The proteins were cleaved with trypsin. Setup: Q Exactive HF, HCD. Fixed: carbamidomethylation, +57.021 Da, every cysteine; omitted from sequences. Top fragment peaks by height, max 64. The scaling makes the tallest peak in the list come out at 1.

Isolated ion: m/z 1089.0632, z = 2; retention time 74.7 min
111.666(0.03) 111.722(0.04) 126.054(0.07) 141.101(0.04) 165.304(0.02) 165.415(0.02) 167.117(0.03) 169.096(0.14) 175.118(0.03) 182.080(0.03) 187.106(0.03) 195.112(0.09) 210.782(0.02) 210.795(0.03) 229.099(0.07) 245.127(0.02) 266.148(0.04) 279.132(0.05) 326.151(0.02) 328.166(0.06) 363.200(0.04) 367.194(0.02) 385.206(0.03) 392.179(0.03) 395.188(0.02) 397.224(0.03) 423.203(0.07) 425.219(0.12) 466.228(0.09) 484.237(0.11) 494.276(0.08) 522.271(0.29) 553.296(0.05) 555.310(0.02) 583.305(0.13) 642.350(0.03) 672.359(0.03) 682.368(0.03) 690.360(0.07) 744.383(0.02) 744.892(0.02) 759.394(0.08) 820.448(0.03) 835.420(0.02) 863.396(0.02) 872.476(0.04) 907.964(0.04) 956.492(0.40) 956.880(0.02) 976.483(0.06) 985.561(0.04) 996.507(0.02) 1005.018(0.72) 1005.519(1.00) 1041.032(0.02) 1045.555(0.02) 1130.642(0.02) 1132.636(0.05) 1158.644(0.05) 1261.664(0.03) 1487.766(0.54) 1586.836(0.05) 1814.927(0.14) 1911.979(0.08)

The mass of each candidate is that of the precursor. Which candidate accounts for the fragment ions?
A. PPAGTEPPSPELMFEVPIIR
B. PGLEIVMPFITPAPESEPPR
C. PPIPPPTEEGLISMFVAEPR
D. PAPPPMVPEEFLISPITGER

Option: D; peptide: PAPPPMVPEEFLISPITGER. Matches (b and y ions) = 5 for A, 1 for B, 2 for C and 19 for D.

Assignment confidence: firm, 99%
Matched peaks:
a2 141.101
internal PP-CO 167.117
b2 169.096
y1 175.118
internal PP 195.112
internal PM 229.099
b3 266.148
internal PPM 326.151
internal PMV 328.166
b4 363.200
internal PPPM 423.203
internal PPMV 425.219
internal PPPMV 522.271
y6 672.359
b7 690.360
y13^2 744.383
y7 759.394
y8 872.476
y16^2 907.964
y17^2 956.492
y9 985.561
y18-NH3^2 996.507
y18^2 1005.018
y18^2 13C 1005.519
y10 1132.636
y11 1261.664
y13 1487.766
y14 1586.836
y16 1814.927
y17 1911.979